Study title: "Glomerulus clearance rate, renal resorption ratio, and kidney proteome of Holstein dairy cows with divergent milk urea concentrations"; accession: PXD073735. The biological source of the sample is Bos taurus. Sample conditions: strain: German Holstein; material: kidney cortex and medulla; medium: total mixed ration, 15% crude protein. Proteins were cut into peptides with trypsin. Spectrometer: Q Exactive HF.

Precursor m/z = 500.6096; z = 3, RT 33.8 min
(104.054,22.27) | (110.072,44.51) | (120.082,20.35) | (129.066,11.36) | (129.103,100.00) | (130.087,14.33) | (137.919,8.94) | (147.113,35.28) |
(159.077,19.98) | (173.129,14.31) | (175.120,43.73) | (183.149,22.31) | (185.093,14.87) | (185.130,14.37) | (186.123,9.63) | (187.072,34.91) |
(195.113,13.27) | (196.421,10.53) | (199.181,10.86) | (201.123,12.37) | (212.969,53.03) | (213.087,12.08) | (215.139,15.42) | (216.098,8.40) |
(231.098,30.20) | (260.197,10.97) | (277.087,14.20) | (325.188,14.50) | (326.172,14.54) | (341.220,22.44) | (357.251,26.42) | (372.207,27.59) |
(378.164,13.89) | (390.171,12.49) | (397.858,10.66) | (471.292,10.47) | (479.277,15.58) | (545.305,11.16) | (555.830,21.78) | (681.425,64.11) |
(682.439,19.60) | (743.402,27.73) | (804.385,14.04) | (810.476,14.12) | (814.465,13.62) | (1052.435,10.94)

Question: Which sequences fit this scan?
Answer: M(+15.99)EIATKEPLNPIK (prob. 99%)

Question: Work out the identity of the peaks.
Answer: y1-H2O 129.103 | y6 681.425 | y1 147.113 | y3 357.251 | y6²⁺ 341.220 | immonium M 104.054 | y10²⁺ 555.830 | parent-CH4SO³⁺ 479.277 | b3-CH4SO 326.172 | internal PLN 325.188 | y1-NH3 130.087 | b2 277.087 | y7 810.476 | b3 390.171 | b2-CH4SO 213.087 | y2 260.197 | y4 471.292

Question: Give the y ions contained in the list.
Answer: y1, y2, y3, y4, y6, y7 and y10.

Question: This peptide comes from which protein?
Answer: inorganic diphosphatase (PPA2, A0A3Q1LXA8), residues 114 to 126.